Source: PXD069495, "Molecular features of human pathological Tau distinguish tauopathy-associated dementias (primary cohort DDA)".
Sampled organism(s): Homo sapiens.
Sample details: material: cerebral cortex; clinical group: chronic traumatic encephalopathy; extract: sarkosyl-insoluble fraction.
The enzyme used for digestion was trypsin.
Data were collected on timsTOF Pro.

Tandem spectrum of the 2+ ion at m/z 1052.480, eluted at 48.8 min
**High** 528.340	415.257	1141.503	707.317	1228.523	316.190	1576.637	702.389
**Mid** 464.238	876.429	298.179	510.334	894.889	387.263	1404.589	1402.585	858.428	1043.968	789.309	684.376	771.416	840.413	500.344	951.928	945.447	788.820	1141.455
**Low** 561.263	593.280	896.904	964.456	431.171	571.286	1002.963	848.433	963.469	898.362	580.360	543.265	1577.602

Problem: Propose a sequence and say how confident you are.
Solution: TTIVIC[+71.0371]C[+71.0371]SPSSYNESETK
Confidence in the match: 0.99
Also possible: n/a

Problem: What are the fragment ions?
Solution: b3-H2O = 298.179, b3 = 316.190, a4 = 387.263, b4 = 415.257, y4 = 464.238, a5 = 500.344, b5-H2O = 510.334, b5 = 528.340, y5 = 593.280, b6-H2O = 684.376, b6 = 702.389, y6 = 707.317, y13^2 = 788.820, b7-H2O = 858.428, b7 = 876.429, y15^2 = 894.889, b8-H2O = 945.447, b8 = 963.469, precursor-NH3^2 = 1043.968, y10 = 1141.503, y11 = 1228.523, y12 = 1402.585, y13 = 1576.637

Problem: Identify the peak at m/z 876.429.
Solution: Peak at m/z 876.429, assigned b7: the first 7 residues (TTIVICC), charge 1+.

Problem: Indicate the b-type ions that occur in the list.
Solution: b3, b4, b5, b6, b7 and b8.

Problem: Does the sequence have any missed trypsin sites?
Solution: No missed sites.